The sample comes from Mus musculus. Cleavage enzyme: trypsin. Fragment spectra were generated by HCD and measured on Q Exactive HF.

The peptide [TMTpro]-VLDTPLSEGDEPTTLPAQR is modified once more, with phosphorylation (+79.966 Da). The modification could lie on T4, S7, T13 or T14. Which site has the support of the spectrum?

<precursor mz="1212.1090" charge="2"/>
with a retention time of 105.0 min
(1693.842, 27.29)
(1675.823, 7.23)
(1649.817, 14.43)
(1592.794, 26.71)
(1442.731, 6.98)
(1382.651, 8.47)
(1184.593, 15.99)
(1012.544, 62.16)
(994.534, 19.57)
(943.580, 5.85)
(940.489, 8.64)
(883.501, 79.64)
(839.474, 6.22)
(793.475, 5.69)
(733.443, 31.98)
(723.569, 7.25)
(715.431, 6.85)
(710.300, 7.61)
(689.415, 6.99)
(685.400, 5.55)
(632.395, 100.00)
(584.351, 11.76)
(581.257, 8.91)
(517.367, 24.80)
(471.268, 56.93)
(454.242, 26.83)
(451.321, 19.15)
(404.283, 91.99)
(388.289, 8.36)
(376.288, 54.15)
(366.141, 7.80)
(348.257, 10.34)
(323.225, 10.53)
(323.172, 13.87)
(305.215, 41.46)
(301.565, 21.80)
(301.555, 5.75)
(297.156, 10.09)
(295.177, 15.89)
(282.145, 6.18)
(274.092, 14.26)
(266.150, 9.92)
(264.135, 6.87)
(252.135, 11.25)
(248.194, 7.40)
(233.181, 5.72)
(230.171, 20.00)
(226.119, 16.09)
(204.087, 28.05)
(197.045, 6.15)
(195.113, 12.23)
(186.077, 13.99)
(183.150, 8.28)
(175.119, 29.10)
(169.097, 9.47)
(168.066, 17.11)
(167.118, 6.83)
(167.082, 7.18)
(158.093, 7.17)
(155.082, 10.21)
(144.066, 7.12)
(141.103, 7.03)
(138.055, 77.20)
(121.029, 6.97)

S7 is the modified position, so the peptide reads [TMTpro]-VLDTPLS[Phospho]EGDEPTTLPAQR. Putting the modification on S7 matches b4 at 733.443 and b6 at 943.580; putting it on T4 does not. Looking at y8 at 883.501, y9 at 1012.544 and y11 at 1184.593, the match is with S7, not with T13. It is S7, and not T14, that fits y8 at 883.501, y9 at 1012.544 and y11 at 1184.593.

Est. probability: 0.99
Fragment annotation: internal PA-CO = 141.103, y1-NH3 = 158.093, internal PA = 169.097, y1 = 175.119, internal PAQ = 297.156, tag ion = 305.215, a1 = 376.288, b1 = 404.283, y4-NH3 = 454.242, y4 = 471.268, b2 = 517.367, y5 = 584.351, b3 = 632.395, y6 = 685.400, b4-H2O = 715.431, b4 = 733.443, y8 = 883.501, b6 = 943.580, y9-H2O = 994.534, y9 = 1012.544, y11 = 1184.593, y13-H3PO4 = 1382.651, b11-H3PO4 = 1442.731, y15-H3PO4 = 1592.794, y16-H3PO4 = 1693.842